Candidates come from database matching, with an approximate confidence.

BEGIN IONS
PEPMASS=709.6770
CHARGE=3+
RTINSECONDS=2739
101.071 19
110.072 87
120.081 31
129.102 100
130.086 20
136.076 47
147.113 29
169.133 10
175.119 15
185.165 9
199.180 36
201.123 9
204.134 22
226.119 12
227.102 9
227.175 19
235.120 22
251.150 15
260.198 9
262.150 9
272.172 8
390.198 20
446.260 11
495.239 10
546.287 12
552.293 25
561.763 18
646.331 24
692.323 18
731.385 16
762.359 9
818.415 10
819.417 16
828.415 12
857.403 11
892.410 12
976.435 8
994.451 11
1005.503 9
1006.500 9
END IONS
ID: KDSYYSIHQIAQM(ox)GVGEGK
Certainty: fairly confident, 90%
Modifications: oxidation on M13
Mass error: -0.5 ppm
Intensity explained: 59%
Bonds covered: 7 of 18
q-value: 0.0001
Observed mass: 2126.009 Da
Peak identities: 101.071 Imm-Q, 110.072 Imm-H, 129.102 y1-H2O, 130.086 y1-NH3, 136.076 Imm-Y, 147.113 y1, 201.123 internal SI, 204.134 y2, 226.119 b2-H2O, 227.102 b2-NH3, 251.150 internal IH, 390.198 y4, 546.287 y6, 561.763 b9²⁺, 828.415 y9-CH4SO, 857.403 b7, 892.410 y9, 1005.503 y10, 1006.500 y10 iso1

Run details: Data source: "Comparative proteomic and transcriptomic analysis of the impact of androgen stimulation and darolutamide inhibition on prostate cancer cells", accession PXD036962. The sample was prepared from Homo sapiens. Conditions of this sample: strain: VCaP; material: prostate cancer cell line. The sample was digested using trypsin. Recorded with HCD fragmentation (instrument: Q Exactive Plus).